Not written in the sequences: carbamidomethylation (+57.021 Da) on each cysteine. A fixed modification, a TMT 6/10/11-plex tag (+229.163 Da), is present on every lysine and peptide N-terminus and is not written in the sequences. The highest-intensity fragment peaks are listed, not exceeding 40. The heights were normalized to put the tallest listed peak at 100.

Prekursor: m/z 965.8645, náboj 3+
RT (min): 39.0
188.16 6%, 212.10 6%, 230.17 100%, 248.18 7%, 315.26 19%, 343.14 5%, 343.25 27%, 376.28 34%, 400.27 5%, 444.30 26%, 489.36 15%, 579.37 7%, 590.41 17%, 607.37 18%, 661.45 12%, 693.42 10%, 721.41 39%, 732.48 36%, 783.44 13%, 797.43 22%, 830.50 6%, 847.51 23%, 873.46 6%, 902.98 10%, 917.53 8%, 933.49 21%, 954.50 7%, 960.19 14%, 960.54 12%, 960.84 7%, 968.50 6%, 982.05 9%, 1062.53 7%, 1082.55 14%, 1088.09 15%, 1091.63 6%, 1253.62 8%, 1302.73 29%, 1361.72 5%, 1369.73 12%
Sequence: LTYNPDESSKPNMIDAATLK 0.99
Mods: only the fixed ones
Mass error: +1.7 ppm
Intensity explained: 86%
Bonds covered: 15 of 19
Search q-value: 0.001
Observed mass: 2894.572 Da
Specificity: one end was not made by the enzyme
Residues the ladder does not order: P5-D6, P11-N12
Fragment assignments: 212.10 (internal NP), 230.17 (tag ion), 315.26 (a1+), 343.14 (internal PNM), 343.25 (b1+), 376.28 (y1+), 444.30 (b2+), 489.36 (y2+), 579.37 (a3+), 590.41 (y3+), 607.37 (b3+), 693.42 (a4+), 721.41 (b4+), 732.48 (y5+), 797.43 (b10++), 830.50 (y11++), 847.51 (y6+), 873.46 (internal PDESSK), 902.98 (b12++), 917.53 (y13++), 933.49 (b6+), 960.19 (precursor-NH3+++), 968.50 (b13++), 982.05 (y14++), 1062.53 (b7+), 1082.55 (b15++), 1088.09 (y16++), 1091.63 (y8+), 1302.73 (y10+)

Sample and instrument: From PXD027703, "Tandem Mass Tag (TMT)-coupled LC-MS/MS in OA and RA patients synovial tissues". The sample under study is from Homo sapiens. The digesting enzyme was trypsin. The instrument was Q Exactive, and the fragmentation method was HCD.